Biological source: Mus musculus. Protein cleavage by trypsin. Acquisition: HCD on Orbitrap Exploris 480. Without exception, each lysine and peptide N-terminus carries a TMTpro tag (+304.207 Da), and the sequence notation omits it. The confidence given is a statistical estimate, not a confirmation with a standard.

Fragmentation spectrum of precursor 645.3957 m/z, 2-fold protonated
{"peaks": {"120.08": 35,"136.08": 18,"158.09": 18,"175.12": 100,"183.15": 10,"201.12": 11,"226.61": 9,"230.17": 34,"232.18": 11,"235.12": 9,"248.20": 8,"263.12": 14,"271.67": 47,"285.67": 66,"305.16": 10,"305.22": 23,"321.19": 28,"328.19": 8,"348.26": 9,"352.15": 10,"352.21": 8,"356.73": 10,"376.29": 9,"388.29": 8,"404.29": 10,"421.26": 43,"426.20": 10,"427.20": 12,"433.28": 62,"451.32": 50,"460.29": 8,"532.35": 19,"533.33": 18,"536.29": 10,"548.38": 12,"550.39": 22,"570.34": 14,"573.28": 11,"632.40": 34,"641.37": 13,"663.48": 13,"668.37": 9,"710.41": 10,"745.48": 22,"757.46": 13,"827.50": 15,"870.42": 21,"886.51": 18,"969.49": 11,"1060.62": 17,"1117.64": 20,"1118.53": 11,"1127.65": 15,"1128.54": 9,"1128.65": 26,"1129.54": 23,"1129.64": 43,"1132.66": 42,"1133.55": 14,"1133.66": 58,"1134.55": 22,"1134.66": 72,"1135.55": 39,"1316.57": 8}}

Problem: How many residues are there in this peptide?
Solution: Residues: 8.

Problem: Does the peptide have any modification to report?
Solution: None to report.

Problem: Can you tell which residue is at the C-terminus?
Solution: Arginine, i.e. R.

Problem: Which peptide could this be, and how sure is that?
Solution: VEVIIQER - 0.95

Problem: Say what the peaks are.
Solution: 175.12 (y1); 632.40 (b3); 321.19 (y5-17^2); 305.22 (tag ion); 745.48 (b4); 533.33 (b2); 886.51 (y7); 158.09 (y1-17); 757.46 (y6); 404.29 (b1); 376.29 (a1)

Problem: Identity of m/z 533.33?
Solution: The m/z 533.33 peak is b2, meaning the first 2 residues (VE), charge 1+.

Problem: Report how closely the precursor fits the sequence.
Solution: Against the calculated m/z of 645.3910, the error is +7.2 ppm.

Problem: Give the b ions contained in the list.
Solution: b1, b2, b3 and b4.

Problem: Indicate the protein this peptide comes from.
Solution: Coiled-coil domain-containing protein 174 (Ccdc174, Q3U155), residues 345 to 352.